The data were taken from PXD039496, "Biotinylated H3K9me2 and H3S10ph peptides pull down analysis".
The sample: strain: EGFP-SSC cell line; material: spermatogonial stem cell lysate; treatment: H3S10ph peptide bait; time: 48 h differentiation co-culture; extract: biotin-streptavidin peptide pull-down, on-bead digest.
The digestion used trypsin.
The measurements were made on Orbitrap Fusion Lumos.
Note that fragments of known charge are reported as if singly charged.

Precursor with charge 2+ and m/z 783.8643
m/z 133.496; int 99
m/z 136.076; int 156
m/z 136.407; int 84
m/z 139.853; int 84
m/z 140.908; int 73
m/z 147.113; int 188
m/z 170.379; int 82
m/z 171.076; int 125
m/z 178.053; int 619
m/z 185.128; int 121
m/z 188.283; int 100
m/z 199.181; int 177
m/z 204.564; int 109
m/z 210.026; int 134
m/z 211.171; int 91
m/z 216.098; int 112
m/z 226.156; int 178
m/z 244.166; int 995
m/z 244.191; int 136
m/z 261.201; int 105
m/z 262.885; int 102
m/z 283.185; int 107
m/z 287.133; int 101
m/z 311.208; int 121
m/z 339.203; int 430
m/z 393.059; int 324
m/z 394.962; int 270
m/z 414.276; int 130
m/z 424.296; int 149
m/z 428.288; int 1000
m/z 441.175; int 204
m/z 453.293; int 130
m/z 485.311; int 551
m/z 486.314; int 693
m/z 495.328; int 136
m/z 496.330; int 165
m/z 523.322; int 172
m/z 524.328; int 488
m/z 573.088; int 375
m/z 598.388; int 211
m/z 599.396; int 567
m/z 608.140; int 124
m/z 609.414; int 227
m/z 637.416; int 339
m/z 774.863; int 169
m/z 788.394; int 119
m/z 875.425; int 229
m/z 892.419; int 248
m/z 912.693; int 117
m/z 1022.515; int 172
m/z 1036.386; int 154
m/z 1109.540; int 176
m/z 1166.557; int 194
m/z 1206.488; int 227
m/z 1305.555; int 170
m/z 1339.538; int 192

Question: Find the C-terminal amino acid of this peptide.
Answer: It is lysine (K).

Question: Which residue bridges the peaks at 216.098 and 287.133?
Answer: The two peaks differ by 71.035; this matches alanine (A), residue mass 71.037.

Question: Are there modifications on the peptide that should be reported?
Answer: Yes - carbamidomethylation on C9.

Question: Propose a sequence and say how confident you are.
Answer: QSANGSFSC[+57.0215]DVAVPK - confident

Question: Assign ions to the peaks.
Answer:
147.113: y1
216.098: b2
226.156: y2-H2O
244.166: y2
287.133: b3
414.276: y4
441.175: b5-NH3
774.863: p-H2O++
788.394: y7
875.425: y8
1022.515: y9
1036.386: b10-H2O
1109.540: y10
1166.557: y11
1206.488: b12-H2O
1305.555: b13-H2O

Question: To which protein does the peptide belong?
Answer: POZ (BTB) and AT hook-containing zinc finger 1 (Patz1, Q5NBY9), residues 580 to 594.

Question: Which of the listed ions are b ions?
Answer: b2 and b3.

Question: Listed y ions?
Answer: y1, y2, y4, y7, y8, y9, y10 and y11.

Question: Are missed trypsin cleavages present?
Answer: None were missed.